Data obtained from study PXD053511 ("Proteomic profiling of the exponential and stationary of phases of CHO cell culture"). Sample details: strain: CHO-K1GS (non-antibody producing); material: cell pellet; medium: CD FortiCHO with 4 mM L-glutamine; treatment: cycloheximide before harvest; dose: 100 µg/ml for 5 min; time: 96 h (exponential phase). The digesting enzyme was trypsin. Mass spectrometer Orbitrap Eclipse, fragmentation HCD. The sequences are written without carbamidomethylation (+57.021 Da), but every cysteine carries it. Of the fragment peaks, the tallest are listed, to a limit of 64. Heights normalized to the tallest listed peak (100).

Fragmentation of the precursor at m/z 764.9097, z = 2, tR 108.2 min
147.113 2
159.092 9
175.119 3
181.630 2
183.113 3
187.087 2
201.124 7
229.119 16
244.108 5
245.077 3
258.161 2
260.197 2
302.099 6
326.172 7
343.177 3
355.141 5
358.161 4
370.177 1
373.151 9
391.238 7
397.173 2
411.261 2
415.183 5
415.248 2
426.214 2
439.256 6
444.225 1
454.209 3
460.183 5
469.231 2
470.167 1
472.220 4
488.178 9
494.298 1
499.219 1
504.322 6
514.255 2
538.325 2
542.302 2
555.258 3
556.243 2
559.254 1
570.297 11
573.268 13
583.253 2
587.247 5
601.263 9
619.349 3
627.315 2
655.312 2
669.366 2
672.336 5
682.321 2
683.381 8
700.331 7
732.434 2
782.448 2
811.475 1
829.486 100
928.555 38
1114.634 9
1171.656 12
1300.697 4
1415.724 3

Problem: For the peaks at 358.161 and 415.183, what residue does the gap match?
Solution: Delta = 57.022; match: glycine (G) (residue mass 57.021).

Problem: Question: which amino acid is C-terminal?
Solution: Lysine, written K.

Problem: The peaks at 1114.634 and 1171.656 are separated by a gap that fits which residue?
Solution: The gap is 57.022, which matches glycine (G), residue mass 57.021.

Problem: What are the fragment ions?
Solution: 147.113 [y1 +K], 260.197 [y2 +I], 391.238 [y3 +M], 504.322 [y4 +I], 619.349 [y5 +D], 732.434 [y6 +L], 829.486 [y7 +P], 415.248 [y7 2+], 928.555 [y8 +V], 1114.634 [y9 +W], 1171.656 [y10 +G], 1300.697 [y11 +E], 1415.724 [y12 +D], 229.119 [b2 +LD], 358.161 [b3 +E], 415.183 [b4 +G], 601.263 [b5 +W], 700.331 [b6 +V], 811.475 [y7-H2O], 397.173 [b4-H2O], 583.253 [b5-H2O], 682.321 [b6-H2O], 201.124 [a2], 573.268 [a5], 672.336 [a6], 244.108 [internal GW], 245.077 [internal DE], 302.099 [internal DEG], 326.172 [internal PLD], 343.177 [internal GWV], 355.141 [internal EGW-H2O], 373.151 [internal EGW], 439.256 [internal PLDI], 472.220 [internal EGWV], 488.178 [internal DEGW], 570.297 [internal PLDIM], 683.381 [internal PLDIMI], 159.092 [immonium W]

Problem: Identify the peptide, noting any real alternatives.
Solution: LDEGWVPLDIMIK
Assignment confidence: secure, 99%
Lower-ranked matches: none

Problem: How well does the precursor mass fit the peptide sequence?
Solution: The mass error is +2.7 ppm, as the calculated m/z is 764.9076.

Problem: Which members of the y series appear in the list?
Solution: y1, y2, y3, y4, y5, y6, y7, y8, y9, y10, y11 and y12.

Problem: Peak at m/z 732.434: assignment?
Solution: The peak at m/z 732.434 is assigned to y6, which represents the last 6 residues (LDIMIK), charge 1+.

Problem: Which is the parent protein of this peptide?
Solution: Lupus La protein homolog (Ssb, G3GU92), residues 42 to 54.